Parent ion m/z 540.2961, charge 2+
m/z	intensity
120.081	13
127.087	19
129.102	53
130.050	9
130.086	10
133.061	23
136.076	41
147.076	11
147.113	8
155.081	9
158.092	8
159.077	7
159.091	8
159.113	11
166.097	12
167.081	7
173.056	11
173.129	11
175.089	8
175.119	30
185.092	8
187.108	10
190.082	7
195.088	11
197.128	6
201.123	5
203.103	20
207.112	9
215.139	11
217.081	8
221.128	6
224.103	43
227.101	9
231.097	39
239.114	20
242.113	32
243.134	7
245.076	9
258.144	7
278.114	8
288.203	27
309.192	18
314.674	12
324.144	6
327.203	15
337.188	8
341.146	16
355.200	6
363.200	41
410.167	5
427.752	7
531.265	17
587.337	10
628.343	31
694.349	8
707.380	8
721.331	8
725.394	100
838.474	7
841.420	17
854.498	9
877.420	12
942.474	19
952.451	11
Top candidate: GPSLPPGTPTR (almost certain, 99%)
Mods: none
Theoretical neutral mass: 1078.5771 Da
Precursor error: +0.5 ppm
Explained intensity: 37%
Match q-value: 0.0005
Fragment assignments: y1 +R 175.119, y6 628.343, y6^2 314.674, y7 +P 725.394, y7^2 363.200, y8 +L 838.474, b2 +GP 155.081, b3 +S 242.113, b4 +L 355.200, b8 707.380, y1-NH3 158.092, b3-H2O 224.103, b4-H2O 337.188, a2 127.087, a4 327.203

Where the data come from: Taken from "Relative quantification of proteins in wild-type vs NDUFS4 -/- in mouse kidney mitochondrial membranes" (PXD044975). The sample was taken from Mus musculus. Sample conditions: material: kidney mitochondrial membranes; genotype: wild type; health: healthy; time: age 4-5 weeks. The proteins had been digested by trypsin. Spectra were recorded on Q Exactive HF using HCD fragmentation.